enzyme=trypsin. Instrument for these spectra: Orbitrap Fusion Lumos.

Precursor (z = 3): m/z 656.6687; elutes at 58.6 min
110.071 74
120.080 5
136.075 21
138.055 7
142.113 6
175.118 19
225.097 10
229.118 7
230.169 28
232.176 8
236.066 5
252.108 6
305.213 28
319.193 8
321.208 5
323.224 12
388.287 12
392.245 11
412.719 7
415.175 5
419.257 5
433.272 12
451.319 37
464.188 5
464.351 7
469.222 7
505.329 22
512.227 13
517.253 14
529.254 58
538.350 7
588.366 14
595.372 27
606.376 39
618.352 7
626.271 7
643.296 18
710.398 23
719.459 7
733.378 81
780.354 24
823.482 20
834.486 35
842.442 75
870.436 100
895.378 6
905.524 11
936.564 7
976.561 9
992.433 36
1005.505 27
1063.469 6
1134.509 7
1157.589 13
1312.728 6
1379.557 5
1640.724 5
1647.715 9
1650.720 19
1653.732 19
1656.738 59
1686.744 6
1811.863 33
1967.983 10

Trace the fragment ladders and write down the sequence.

The precursor at m/z 656.6687 with charge 3+ has a neutral mass of 1966.984 Da.

The y series goes from the C-terminus, and its starting value is water plus a proton (19.018):
y1 175.118: +156.100 = R
y? 529.254: +354.136 = an open gap
y? 643.296: +114.042 = N
y? 780.354: +137.058 = H
y? 895.378: +115.024 = D
y? 992.433: +97.055 = P
y? 1063.469: +71.036 = A
y? 1134.509: +71.040 = A
How far from the last y ion to MH+? 833.48 = an open gap

With a proton (1.007) as the starting point, the b ladder from the N-terminus reads:
b1 392.245: +391.238 = S with the terminal +304.21
b2 505.329: +113.084 = L/I
b3 606.376: +101.047 = T
b4 719.459: +113.083 = L/I
b5 834.486: +115.027 = D
b6 905.524: +71.038 = A
b7 976.561: +71.037 = A

That gives (tmtpro)-SLTLDAAPDHN[gap 354.136]R; these steps do not settle the rest. Mass does not tell L from I, so L stands for either.

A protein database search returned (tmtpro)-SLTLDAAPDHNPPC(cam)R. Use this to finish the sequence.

Gap 354.136 -> PPC(cam) (354.136)
Whole peptide: calculated 1966.986 Da, measured 1966.984.

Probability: 99%
Assigned peaks:
- imm(H), 110.071
- y1, 175.118
- intact tag, 305.213
- b1, 392.245
- y3-NH3, 415.175
- PDHN internal, 464.188
- b2, 505.329
- y4-NH3, 512.227
- y4, 529.254
- b3-H2O, 588.366
- b3, 606.376
- y5-NH3, 626.271
- y5, 643.296
- b4, 719.459
- y6, 780.354
- b5, 834.486
- y7, 895.378
- b6, 905.524
- b7, 976.561
- y8, 992.433
- y9, 1063.469
- y10, 1134.509
- precursor, 1967.983